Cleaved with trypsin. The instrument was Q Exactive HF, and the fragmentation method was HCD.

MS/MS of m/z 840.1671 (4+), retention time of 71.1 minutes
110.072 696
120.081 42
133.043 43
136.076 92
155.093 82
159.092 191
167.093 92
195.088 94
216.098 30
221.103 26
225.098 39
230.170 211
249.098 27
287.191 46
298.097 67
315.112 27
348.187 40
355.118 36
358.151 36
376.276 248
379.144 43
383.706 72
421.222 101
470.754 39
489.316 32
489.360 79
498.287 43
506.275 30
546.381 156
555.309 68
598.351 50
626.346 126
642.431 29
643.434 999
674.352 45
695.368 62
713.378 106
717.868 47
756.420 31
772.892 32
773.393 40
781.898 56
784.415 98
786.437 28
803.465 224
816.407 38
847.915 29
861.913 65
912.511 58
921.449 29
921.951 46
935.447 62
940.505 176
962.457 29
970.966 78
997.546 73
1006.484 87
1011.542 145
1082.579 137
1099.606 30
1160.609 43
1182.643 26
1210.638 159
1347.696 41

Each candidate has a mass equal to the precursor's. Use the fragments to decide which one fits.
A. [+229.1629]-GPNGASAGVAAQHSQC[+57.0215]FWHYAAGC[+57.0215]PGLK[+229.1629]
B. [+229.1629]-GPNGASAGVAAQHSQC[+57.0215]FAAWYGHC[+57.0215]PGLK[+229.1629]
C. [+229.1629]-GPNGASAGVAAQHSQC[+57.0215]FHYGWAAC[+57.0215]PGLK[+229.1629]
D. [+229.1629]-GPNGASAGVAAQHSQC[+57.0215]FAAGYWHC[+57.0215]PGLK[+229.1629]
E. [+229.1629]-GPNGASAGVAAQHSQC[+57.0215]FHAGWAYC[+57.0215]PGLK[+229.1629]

Option B: [+229.1629]-GPNGASAGVAAQHSQC[+57.0215]FAAWYGHC[+57.0215]PGLK[+229.1629]. Match counts for b and y ions: 22 for A, 26 for B, 22 for C, 24 for D and 22 for E.

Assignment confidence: 99%
Assigned peaks: 110.072 -> imm. H, 120.081 -> imm. F, 133.043 -> imm. C(cam), 136.076 -> imm. Y, 159.092 -> imm. W, 167.093 -> GH-28 internal, 195.088 -> GH internal, 216.098 -> SQ internal, 225.098 -> HS internal, 230.170 -> whole tag, 287.191 -> b1, 298.097 -> HC[+57.0215] internal, 315.112 -> C[+57.0215]PG internal, 355.118 -> GHC[+57.0215] internal, 358.151 -> YGH internal, 376.276 -> y1, 379.144 -> C[+57.0215]FA internal, 489.360 -> y2, 498.287 -> b3, 546.381 -> y3, 555.309 -> b4, 598.351 -> a5, 626.346 -> b5, 643.434 -> y4, 674.352 -> b13^2, 695.368 -> b6-18, 713.378 -> b6, 717.868 -> b14^2, 756.420 -> a7, 772.892 -> b15-18^2, 773.393 -> b15-18^2 M+1, 781.898 -> b15^2, 784.415 -> b7, 786.437 -> y5-17, 803.465 -> y5, 861.913 -> b16^2, 912.511 -> a9, 935.447 -> b17^2, 940.505 -> b9, 962.457 -> y14^2, 970.966 -> b18^2, 997.546 -> y7, 1006.484 -> b19^2, 1011.542 -> b10, 1082.579 -> b11, 1160.609 -> y8, 1182.643 -> a12, 1210.638 -> b12, 1347.696 -> b13